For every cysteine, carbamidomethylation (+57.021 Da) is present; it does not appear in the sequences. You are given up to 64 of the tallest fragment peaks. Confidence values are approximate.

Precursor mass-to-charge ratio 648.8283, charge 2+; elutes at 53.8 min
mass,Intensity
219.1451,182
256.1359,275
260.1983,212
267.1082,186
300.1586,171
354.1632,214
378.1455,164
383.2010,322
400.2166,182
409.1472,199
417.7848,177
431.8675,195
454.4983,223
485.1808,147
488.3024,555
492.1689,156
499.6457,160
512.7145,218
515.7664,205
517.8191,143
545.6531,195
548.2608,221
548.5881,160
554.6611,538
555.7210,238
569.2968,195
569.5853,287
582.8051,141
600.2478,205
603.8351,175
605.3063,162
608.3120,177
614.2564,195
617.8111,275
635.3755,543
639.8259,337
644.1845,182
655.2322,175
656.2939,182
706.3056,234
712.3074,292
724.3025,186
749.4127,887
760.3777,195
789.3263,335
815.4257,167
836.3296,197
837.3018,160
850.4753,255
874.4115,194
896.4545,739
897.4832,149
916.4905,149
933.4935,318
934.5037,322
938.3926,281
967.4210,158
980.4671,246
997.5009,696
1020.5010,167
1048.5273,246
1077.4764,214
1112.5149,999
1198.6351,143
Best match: ALDTM[Oxidation]NFEVIK
Confidence: good, 95%
Next best: ALDTM[Oxidation]NFDLIK [speculative, 5%]
Precursor mass error: -0.8 ppm; Share of listed intensity explained: 37%; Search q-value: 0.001; Measured neutral mass: 1295.642 Da
Fragment matches under the best match: 260.1983 (y2), 488.3024 (y4), 635.3755 (y5), 749.4127 (y6), 896.4545 (y7), 997.5009 (y8), 1112.5149 (y9), 300.1586 (b3), 938.3926 (b8), 980.4671 (y8-NH3), 1048.5273 (y9-CH4SO), 548.2608 (y9-NH3++), 639.8259 (prec-H2O++)

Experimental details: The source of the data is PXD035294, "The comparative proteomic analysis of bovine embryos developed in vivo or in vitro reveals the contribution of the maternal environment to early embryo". Biological source: Bos taurus. Experimental condition: material: pool of 4 embryos; time: blastocyst. Digestion was done with trypsin. Acquisition was done on timsTOF.